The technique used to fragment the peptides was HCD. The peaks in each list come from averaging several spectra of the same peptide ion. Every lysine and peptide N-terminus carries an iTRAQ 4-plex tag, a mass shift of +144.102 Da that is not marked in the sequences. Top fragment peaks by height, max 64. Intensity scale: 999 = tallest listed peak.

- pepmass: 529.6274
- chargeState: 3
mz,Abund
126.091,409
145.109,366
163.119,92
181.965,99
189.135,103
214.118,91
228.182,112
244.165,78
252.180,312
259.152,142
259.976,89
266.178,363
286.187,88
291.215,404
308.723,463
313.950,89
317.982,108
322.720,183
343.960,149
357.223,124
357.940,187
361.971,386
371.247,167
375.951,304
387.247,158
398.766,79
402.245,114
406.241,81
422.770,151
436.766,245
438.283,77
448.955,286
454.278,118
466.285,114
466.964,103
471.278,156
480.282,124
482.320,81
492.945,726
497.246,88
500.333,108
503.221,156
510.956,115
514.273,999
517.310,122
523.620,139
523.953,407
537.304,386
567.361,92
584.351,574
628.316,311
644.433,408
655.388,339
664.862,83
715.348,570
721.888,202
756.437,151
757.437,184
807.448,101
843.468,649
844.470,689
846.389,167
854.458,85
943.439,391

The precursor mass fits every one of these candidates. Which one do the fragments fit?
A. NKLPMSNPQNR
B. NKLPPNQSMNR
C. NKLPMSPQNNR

The answer is A, NKLPMSNPQNR. b and y ions matched in the spectrum: 14 for A, 9 for B and 12 for C.

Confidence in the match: confident
Interpreted peaks:
y_4: 514.273
y_5 +N: 628.316
y_6 +S: 715.348
y_7 +M: 846.389
y_8 +P: 943.439
y_10++ +KL: 664.862
b_1 +N: 259.152
b_2++ +K: 266.178
b_3 +L: 644.433
b_3++: 322.720
b_4++ +P: 371.247
b_5++ +M: 436.766
b_6++ +S: 480.282
b_7++ +N: 537.304
y_4-NH3: 497.246
b_6-H2O++: 471.278
precursor-H2O+++: 523.620
precursor-NH3+++: 523.953
intact tag: 145.109